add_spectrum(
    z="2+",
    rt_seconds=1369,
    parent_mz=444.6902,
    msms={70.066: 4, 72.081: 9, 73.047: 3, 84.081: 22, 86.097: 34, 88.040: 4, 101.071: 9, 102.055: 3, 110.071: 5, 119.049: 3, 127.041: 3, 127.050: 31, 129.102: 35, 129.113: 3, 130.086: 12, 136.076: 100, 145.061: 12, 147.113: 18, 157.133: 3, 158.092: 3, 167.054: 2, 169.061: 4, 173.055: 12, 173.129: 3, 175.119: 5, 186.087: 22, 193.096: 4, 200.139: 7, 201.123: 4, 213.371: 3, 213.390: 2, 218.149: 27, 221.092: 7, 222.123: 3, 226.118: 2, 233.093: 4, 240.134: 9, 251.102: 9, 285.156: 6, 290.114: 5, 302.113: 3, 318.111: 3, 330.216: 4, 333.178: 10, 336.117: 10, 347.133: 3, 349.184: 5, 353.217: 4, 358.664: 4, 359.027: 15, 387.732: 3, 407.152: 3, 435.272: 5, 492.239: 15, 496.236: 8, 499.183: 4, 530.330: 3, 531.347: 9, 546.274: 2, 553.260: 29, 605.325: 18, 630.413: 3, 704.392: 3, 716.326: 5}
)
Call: GDYGYDAK (confident)
Mods: none
Formula: C39H53N9O15
Precursor error: -0.3 ppm
Share of listed intensity explained: 54%
Cleavages seen: 6 of 7
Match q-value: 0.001
Measured neutral mass: 887.366 Da
Ions assigned:
136.076: imm(Y)
129.102: y1-H2O
553.260: y5
218.149: y2
84.081: imm(K-NH3)
147.113: y1
173.055: b2
145.061: a2
130.086: y1-NH3
333.178: y3
336.117: b3
496.236: y4
221.092: int(YG)
200.139: y2-H2O
716.326: y6
88.040: imm(D)
358.664: y6 2+
201.123: y2-NH3
499.183: int(DYGY)
193.096: int(YG-CO)
407.152: int(GYDA)
318.111: b3-H2O
Probable second peptide in the scan: ANVLETSR, charge 2, m/z 445.24; its peaks: y1 175.119, b2 186.087, b3 285.156, y4 492.239, y5 605.325, y6 704.392

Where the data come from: The biological source of the sample is Maribacter sp. MAR_2009_72. Experimental condition: strain: MAR_2009_72 (DSM 29384); material: cells; medium: HaHa_100V with 0.3 g/L casamino acids; treatment: galactose; dose: 2 g/L; time: harvest at OD600 0.25. Enzymatic digestion was performed using trypsin. The fragmentation method was HCD, and the measurements were made on Q Exactive HF.